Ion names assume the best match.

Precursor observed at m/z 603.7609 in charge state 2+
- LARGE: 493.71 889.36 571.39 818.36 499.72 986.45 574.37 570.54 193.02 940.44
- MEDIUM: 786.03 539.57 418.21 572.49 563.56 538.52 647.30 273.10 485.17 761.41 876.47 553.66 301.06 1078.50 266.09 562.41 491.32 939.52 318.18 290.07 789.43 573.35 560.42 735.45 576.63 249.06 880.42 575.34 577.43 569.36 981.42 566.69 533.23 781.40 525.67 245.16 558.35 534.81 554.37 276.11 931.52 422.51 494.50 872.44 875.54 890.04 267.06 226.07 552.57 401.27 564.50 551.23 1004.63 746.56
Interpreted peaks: 193.02 (a1), 290.07 (a2), 318.18 (b2), 418.21 (y3), 493.71 (y9^2), 533.23 (y4), 647.30 (y5), 761.41 (y6), 789.43 (b7), 818.36 (y7), 872.44 (y8-NH3), 889.36 (y8), 986.45 (y9)
Candidate sequences: {"[+57.0215]-YPAGNNDNER": "80%"}

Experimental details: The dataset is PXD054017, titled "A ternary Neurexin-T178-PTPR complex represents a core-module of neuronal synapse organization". The study's record names Mus musculus and Rattus norvegicus. Experimental condition: material: brain membrane fraction; treatment: affinity purification with anti-NRX1A; method: Orbitrap Elite, CID top10. Proteins were digested with trypsin. The fragment scans are low resolution (about ±0.5 m/z).